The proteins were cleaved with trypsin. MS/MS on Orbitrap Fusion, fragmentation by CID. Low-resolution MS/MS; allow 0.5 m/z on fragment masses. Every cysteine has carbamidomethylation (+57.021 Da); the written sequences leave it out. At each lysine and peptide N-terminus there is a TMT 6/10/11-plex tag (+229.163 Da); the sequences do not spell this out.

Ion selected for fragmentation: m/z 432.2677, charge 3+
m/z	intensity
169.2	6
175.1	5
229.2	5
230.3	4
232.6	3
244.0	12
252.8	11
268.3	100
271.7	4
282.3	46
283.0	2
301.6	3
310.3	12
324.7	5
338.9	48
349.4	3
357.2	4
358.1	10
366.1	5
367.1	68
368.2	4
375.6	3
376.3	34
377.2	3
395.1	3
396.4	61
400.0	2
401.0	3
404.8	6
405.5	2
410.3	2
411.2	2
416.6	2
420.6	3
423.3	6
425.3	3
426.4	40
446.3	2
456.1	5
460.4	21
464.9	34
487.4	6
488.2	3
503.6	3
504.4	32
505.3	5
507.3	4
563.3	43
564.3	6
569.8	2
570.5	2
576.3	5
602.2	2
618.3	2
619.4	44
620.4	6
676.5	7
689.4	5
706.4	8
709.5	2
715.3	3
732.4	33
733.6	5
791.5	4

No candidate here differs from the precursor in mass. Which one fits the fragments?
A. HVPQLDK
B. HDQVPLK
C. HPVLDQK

C fits best. Count of matched b and y ions: 7 for A, 5 for B and 17 for C.

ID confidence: 0.99
Peak identities: 252.8 [y2++], 282.3 [b3++], 310.3 [y3++], 338.9 [b4++], 367.1 [y4++], 376.3 [y1], 377.2 [y1 M+1], 396.4 [b5++], 426.4 [prec-H2O+++], 446.3 [b2-H2O], 460.4 [b6++], 464.9 [y6++], 504.4 [y2], 505.3 [y2 M+1], 563.3 [b3], 564.3 [b3 M+1], 619.4 [y3], 620.4 [y3 M+1], 676.5 [b4], 732.4 [y4], 733.6 [y4 M+1], 791.5 [b5]